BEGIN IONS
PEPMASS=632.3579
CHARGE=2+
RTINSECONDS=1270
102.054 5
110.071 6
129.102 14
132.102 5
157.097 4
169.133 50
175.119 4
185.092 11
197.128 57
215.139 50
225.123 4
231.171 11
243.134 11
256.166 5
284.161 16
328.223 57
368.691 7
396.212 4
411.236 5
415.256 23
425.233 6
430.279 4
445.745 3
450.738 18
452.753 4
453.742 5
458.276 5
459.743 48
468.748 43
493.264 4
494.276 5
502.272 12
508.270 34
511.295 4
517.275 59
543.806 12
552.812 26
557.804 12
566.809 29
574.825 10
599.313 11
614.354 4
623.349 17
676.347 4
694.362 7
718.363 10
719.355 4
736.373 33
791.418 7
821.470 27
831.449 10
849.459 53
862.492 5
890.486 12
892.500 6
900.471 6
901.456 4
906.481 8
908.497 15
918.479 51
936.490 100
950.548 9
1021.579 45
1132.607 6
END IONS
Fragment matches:
mz,ion
936.490,b8
517.275,b9++
328.223,y3
197.128,int. PV
849.459,b7
918.479,b8-H2O
169.133,int. PV-CO
215.139,a2
459.743,b8-H2O++
1021.579,y9
468.748,b8++
508.270,b9-H2O++
736.373,b6
566.809,b10++
415.256,y4
623.349,parent-H2O++
284.161,int. SPV
908.497,a8
557.804,b10-H2O++
185.092,int. SP
231.171,y2
599.313,b5
243.134,b2
718.363,b6-H2O
831.449,b7-H2O
950.548,y8
368.691,b6++
110.071,imm H
1132.607,b10
425.233,b7++
132.102,y1
102.054,a1
157.097,int. SP-CO
511.295,y9++
225.123,b2-H2O
Candidate peptides:
  EIAERHISPVI	99%
Modifications: none; Error: +2.3 ppm; Bond coverage: 8 of 10; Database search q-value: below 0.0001; From protein: Threonine--tRNA ligase (thrS, B2UMJ4); Position in protein: 620-630; Organism: Akkermansia muciniphila; Neutral mass: 1262.701 Da; Order not fixed by the main ion series: E1-I2, E4-R5

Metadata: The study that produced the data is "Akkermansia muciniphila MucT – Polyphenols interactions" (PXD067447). The sample was taken from Akkermansia muciniphila ATCC BAA-835. Experimental condition: strain: MucT (ATCC BAA-835); material: cells; medium: basal medium; treatment: vehicle control; time: 21 h. For digestion, trypsin was used. How were the spectra acquired? On Orbitrap Exploris 480, using HCD.